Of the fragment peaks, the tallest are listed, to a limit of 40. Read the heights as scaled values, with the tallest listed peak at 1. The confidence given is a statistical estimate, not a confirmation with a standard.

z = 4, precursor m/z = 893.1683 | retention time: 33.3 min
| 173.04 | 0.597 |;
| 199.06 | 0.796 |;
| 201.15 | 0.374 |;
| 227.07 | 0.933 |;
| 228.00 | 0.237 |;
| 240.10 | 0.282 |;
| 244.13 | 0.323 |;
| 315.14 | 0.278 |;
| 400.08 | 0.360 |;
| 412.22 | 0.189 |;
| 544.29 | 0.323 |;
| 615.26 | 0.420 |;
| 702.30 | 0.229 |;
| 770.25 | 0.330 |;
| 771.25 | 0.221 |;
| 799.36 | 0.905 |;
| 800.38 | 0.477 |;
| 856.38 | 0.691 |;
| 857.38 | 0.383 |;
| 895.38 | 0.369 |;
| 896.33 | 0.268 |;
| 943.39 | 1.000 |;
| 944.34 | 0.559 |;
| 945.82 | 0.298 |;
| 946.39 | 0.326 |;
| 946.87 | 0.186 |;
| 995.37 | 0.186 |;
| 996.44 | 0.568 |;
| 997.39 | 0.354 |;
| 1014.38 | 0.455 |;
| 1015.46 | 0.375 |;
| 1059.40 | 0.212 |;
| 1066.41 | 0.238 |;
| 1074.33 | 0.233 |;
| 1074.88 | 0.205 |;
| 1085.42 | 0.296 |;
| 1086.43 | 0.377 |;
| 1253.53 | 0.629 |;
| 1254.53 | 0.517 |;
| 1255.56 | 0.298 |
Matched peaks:
y2+	244.13
y3+	315.14
y6+	544.29
y7+	615.26
y8+	702.30
y9+	799.36
y10+	856.38
y11+	943.39
y12+	1014.38
y15+	1253.53
y23++	1074.33
b2+	201.15
y2-NH3+	227.07
y4-H2O+	412.22
a2+	173.04
y13+ or b21-H2O++	1085.42
y9+ 13C	800.38
y10+ 13C	857.38
y11+ 13C	944.34
y12+ 13C	1015.46
y15+ 13C	1254.53
Peptide: AEPEPTEGAEGKPEPPKDAEQEPAAASGPSAGGDAPK, 90%
Mods: none; Molecular formula: C150H233N41O60; Precursor mass error: -0.0 ppm; Cleavages seen: 12 of 36

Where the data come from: The protease here was trypsin. How were the ions fragmented? By HCD. Low-resolution MS/MS; allow 0.5 m/z on fragment masses.